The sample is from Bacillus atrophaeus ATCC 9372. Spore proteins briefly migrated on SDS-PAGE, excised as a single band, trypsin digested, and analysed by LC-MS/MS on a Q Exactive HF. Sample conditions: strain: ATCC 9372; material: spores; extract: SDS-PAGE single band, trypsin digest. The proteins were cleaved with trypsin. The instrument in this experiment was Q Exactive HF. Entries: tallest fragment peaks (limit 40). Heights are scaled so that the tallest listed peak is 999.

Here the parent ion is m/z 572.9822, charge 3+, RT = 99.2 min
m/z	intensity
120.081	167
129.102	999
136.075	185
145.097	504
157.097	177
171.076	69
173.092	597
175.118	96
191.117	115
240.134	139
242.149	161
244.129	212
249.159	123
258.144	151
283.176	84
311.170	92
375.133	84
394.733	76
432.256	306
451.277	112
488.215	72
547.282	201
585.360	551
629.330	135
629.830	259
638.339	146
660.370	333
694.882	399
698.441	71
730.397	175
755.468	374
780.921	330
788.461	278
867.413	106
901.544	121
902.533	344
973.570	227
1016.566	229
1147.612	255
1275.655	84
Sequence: GVTALQMDIKIDGLSR
Confidence in the match: near certain
Formula: C73H129N21O24S | Calculated monoisotopic mass: 1715.9240 Da | Error: +0.4 ppm | Explained intensity: 59% | Cleavages seen: 12 of 15 | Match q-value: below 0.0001 | Protein match: Polyribonucleotide nucleotidyltransferase (pnp, A0ABM5LWP3) | Residues: 502-517 | Organism: Bacillus atrophaeus | Observed mass: 1715.925 Da | Order not shown by the fragments: G1-V2, G13-S15
Ion assignments:
* 129.102 = a2
* 157.097 = b2
* 175.118 = y1
* 240.134 = b3-H2O
* 242.149 = LQ internal
* 258.144 = b3
* 311.170 = b4-H2O
* 375.133 = QMD internal
* 394.733 = y7(2+)
* 432.256 = y4
* 451.277 = y8(2+)
* 488.215 = LQMD internal
* 547.282 = y5
* 629.330 = y11-H2O(2+)
* 629.830 = y11-NH3(2+)
* 638.339 = y11(2+)
* 660.370 = y6
* 694.882 = y12(2+)
* 730.397 = y13(2+)
* 780.921 = y14(2+)
* 788.461 = y7
* 901.544 = y8
* 1016.566 = y9
* 1147.612 = y10
* 1275.655 = y11
Likely also present: TAAFGIPLVEK/2 at m/z 573.33, with b2 173.092, b3 244.129, y5 585.360, y6 698.441, y7 755.468, y8 902.533, y9 973.570